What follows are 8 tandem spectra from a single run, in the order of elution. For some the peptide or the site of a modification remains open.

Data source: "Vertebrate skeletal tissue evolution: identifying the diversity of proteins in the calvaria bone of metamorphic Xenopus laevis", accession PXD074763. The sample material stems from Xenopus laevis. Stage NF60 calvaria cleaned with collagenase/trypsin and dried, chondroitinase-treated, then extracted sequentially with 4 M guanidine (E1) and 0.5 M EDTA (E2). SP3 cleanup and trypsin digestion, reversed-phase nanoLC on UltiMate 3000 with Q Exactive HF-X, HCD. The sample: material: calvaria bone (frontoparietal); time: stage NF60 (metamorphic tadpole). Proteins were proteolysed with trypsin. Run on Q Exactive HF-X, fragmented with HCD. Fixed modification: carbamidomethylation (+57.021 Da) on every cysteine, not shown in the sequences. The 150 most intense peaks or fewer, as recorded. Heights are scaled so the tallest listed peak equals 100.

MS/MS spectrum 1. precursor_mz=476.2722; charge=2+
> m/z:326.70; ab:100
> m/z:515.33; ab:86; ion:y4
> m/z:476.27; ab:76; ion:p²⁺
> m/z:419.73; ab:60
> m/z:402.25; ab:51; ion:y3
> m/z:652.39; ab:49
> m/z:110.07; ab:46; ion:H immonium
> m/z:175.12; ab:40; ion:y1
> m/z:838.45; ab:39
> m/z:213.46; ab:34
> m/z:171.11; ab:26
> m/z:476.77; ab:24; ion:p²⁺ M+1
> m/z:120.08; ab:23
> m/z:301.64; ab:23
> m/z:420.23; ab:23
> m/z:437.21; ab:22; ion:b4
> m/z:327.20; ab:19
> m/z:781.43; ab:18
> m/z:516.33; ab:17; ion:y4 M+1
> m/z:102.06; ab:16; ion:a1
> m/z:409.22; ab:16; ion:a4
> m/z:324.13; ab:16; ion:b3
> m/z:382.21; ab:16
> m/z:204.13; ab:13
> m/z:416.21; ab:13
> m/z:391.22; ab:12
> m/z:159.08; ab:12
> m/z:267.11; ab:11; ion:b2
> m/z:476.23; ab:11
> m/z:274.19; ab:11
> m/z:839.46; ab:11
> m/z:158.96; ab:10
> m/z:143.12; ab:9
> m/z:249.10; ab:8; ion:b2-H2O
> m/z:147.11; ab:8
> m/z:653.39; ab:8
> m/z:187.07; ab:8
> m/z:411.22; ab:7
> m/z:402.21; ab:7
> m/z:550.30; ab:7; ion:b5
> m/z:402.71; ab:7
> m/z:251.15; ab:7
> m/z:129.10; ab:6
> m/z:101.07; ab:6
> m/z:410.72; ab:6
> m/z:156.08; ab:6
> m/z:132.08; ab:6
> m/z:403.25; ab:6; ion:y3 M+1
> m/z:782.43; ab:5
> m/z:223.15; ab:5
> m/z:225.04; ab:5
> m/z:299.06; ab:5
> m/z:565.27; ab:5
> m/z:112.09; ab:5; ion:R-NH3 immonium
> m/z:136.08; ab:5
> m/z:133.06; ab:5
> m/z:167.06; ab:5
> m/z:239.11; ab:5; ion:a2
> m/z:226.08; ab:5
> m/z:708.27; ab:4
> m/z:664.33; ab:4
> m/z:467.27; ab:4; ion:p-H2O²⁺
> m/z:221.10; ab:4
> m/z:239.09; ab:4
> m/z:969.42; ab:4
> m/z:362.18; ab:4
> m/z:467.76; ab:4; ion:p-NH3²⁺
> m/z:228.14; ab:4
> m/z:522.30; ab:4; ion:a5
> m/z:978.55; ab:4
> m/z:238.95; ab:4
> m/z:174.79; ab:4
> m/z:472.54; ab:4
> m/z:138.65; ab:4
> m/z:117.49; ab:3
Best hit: EHGLINLR 0.75

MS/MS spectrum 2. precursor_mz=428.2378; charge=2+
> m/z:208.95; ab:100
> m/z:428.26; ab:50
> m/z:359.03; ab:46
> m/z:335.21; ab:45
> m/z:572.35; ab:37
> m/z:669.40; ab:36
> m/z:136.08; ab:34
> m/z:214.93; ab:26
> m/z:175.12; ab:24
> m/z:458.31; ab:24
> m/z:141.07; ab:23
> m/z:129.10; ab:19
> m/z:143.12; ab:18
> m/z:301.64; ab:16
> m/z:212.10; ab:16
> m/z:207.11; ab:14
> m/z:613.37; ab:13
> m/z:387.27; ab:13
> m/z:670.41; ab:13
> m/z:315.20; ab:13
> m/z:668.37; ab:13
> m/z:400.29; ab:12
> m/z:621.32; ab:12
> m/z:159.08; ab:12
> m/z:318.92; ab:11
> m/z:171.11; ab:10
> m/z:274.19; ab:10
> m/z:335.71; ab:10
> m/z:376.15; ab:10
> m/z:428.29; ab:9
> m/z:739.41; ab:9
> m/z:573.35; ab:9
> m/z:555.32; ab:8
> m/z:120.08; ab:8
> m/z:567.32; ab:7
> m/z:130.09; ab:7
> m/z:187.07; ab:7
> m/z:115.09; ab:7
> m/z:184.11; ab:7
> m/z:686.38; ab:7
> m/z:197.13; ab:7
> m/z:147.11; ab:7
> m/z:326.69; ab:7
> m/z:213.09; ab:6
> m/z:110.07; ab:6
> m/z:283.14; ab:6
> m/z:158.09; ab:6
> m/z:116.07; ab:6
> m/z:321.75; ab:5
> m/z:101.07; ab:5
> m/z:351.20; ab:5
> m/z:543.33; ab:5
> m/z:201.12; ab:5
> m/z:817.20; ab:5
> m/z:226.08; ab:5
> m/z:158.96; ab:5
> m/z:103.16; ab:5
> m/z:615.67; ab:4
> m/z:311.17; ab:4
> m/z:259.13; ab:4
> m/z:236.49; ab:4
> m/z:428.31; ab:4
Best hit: no peptide assigned

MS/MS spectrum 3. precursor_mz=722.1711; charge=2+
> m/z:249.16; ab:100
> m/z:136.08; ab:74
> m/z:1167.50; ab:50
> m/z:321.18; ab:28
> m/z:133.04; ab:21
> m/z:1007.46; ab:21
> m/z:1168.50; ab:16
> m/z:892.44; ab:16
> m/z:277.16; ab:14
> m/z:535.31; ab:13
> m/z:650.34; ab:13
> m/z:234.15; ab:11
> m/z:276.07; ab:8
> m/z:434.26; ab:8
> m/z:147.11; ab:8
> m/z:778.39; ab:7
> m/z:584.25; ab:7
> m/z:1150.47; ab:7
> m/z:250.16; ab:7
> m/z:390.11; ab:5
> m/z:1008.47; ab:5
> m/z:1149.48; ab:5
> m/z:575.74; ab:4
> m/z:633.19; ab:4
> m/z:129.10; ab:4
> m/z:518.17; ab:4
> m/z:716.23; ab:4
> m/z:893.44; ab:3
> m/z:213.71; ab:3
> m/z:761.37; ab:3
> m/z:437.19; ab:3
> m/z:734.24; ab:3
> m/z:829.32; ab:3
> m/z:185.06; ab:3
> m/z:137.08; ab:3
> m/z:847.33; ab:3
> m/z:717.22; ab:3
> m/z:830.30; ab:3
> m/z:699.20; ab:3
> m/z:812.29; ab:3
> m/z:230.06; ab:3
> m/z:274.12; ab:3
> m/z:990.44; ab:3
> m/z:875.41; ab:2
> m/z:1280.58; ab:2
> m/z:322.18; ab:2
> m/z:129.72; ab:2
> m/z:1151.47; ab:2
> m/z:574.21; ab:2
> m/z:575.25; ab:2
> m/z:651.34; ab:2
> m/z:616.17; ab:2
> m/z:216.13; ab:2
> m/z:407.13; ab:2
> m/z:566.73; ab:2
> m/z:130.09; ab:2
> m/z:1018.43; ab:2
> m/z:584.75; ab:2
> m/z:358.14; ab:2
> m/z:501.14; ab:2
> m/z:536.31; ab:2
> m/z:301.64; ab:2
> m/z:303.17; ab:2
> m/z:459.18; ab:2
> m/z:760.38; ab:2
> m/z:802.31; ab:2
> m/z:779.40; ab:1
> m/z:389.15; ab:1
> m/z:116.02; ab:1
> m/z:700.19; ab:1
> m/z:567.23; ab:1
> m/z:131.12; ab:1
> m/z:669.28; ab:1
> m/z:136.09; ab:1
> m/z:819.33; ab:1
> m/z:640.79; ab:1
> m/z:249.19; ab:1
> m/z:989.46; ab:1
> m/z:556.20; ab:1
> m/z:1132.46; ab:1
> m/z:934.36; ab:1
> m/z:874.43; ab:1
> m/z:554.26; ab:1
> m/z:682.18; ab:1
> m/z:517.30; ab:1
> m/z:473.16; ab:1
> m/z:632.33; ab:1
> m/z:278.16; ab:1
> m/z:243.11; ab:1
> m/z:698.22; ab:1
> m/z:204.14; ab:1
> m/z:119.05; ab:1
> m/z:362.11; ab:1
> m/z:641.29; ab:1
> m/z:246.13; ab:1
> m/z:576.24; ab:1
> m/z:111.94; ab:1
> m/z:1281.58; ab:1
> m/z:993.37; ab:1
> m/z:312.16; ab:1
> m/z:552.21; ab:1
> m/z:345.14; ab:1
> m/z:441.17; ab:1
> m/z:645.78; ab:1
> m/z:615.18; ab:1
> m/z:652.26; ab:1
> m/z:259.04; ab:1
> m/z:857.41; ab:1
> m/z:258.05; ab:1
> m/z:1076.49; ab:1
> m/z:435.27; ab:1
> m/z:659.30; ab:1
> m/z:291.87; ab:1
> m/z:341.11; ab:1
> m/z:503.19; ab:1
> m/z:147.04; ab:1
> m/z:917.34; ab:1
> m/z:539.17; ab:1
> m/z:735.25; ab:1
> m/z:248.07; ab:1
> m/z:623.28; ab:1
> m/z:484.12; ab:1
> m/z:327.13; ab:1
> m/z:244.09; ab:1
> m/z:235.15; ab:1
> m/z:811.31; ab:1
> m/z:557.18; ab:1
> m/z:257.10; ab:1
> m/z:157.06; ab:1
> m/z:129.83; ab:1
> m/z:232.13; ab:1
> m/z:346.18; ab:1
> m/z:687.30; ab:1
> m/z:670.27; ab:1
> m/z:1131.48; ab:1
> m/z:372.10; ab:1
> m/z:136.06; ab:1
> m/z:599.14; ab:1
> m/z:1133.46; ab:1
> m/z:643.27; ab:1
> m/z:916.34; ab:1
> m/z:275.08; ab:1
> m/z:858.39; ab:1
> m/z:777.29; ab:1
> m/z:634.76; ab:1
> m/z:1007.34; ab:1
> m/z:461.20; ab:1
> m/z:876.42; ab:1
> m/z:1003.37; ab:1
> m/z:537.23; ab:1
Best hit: no reliable match

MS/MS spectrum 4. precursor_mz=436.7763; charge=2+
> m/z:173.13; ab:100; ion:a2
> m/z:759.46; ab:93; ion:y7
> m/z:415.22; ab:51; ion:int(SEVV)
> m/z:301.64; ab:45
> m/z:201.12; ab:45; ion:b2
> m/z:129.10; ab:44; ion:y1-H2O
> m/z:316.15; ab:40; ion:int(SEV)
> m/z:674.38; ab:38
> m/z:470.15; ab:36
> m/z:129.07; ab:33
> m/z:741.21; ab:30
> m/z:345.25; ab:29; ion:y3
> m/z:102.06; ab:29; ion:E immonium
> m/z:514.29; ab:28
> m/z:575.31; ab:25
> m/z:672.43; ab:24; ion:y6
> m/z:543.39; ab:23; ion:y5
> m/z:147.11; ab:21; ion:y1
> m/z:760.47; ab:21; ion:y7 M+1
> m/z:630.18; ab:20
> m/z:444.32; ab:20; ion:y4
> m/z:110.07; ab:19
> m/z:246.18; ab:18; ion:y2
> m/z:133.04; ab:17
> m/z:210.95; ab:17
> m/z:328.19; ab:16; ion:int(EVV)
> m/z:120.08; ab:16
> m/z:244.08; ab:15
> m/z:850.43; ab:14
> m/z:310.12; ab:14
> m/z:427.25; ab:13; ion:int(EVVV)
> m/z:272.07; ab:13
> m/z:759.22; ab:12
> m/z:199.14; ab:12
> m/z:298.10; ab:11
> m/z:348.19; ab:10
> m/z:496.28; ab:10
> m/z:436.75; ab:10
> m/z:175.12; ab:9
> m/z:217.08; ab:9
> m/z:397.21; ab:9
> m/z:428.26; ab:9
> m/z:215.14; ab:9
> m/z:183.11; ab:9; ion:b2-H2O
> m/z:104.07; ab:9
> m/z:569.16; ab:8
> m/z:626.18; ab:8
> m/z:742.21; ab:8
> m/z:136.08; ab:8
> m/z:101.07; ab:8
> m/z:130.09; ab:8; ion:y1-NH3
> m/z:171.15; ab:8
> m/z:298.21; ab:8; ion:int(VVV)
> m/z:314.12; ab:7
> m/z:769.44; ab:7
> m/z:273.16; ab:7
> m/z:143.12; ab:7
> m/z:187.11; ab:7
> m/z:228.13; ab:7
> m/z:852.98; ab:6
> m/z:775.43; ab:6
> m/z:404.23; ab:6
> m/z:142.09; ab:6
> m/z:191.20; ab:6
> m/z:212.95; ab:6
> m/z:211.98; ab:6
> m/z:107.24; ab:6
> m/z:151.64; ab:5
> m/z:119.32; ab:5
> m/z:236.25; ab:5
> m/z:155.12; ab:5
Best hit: ISEVVVVK 0.99

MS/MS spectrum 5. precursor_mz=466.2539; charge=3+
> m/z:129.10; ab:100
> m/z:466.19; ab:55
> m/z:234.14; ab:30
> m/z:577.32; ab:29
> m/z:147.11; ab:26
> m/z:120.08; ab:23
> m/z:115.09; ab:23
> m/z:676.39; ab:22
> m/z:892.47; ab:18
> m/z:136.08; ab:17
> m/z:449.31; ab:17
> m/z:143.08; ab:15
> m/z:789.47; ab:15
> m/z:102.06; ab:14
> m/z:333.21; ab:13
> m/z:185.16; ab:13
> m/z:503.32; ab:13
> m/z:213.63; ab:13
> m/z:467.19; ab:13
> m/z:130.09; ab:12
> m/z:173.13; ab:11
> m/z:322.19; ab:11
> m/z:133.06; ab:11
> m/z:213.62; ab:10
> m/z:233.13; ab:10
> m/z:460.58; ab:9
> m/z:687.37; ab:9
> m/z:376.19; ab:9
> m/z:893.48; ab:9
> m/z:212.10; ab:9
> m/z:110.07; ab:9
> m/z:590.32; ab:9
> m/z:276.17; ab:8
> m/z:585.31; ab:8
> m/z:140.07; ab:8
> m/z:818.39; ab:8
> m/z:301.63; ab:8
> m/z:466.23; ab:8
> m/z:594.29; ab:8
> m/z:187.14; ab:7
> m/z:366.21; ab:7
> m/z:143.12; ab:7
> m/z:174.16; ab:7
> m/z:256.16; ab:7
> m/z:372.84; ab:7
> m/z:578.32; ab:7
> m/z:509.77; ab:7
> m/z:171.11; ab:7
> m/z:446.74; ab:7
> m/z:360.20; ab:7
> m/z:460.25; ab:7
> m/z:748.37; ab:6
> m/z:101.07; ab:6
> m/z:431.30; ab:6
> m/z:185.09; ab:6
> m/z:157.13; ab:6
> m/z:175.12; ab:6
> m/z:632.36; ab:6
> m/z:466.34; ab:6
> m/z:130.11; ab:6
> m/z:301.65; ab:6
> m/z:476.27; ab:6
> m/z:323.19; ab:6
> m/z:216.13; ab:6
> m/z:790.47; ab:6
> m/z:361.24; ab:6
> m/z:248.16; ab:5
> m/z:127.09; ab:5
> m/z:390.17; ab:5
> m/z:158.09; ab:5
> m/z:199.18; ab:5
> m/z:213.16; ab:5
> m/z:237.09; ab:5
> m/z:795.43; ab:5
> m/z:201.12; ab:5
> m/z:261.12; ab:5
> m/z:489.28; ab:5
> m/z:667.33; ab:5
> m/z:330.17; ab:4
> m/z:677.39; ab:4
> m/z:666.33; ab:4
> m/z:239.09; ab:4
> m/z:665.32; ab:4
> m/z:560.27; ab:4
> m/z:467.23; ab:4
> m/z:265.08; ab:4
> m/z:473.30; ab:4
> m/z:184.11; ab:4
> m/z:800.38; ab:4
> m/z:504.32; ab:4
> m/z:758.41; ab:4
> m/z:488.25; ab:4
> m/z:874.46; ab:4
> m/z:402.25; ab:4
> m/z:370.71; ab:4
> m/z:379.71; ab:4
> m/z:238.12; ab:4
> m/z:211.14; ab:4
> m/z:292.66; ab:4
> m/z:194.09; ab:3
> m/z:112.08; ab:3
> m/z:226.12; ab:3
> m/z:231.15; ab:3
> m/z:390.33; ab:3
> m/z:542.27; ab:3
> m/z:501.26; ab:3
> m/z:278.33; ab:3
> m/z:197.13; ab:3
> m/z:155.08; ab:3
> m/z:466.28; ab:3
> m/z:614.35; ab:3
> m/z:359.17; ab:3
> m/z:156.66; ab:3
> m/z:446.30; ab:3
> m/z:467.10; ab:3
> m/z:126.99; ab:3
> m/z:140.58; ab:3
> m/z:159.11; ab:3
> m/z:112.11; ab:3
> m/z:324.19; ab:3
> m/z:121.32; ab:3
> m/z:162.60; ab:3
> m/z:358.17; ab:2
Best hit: unassigned

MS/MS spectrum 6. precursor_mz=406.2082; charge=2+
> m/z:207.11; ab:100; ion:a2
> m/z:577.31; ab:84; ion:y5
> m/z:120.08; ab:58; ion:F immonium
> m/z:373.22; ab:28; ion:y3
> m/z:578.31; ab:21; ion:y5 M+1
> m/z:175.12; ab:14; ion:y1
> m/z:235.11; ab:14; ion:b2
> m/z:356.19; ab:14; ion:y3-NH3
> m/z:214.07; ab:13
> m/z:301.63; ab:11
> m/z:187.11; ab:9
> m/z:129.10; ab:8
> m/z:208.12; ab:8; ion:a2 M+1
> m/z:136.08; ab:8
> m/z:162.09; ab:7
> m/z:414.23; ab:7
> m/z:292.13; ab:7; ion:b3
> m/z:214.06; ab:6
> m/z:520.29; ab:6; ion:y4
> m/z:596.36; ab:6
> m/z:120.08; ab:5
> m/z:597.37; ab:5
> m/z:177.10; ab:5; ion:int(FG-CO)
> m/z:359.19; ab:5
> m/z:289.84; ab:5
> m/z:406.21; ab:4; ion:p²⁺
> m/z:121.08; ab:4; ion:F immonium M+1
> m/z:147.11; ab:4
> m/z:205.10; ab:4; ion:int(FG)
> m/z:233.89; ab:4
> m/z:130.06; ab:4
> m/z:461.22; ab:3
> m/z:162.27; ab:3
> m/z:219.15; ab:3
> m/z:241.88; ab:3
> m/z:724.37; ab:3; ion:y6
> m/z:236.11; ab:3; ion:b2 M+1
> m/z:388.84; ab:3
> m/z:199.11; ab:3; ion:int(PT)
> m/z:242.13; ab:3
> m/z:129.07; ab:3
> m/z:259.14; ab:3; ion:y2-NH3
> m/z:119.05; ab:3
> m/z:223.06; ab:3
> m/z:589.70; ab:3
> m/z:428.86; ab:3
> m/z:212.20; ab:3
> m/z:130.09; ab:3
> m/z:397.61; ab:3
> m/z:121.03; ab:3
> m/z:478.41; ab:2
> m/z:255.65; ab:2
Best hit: SFGFPTR 0.80

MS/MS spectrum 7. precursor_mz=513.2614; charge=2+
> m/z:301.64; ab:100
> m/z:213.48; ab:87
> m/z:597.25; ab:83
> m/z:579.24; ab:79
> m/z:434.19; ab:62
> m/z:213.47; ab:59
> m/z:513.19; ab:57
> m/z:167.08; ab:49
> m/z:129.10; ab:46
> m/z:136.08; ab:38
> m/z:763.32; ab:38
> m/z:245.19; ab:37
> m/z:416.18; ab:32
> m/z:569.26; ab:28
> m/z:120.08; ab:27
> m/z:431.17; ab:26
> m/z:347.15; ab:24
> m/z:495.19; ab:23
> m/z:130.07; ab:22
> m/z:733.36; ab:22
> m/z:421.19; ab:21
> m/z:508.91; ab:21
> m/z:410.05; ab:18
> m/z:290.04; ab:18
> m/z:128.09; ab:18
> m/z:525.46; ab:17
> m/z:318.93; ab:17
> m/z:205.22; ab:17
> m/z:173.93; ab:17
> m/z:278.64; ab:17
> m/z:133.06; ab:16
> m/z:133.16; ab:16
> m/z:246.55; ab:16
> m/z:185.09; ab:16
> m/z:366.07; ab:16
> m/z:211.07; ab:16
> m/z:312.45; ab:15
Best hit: not identified

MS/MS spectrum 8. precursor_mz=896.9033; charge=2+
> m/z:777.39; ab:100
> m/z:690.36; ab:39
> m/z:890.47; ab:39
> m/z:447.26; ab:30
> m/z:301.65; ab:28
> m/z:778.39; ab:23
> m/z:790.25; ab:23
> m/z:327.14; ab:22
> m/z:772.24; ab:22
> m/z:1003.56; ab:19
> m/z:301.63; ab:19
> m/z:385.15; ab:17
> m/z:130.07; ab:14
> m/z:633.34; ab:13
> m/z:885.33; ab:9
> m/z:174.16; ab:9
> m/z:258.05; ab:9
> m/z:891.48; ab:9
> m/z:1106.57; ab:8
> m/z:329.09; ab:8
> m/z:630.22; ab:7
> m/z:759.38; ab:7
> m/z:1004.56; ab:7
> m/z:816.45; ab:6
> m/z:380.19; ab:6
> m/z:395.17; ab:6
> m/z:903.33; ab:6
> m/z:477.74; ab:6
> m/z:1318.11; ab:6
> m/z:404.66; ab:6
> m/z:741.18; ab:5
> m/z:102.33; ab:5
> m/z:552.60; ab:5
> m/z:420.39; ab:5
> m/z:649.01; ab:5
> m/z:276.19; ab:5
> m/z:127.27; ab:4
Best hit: unassigned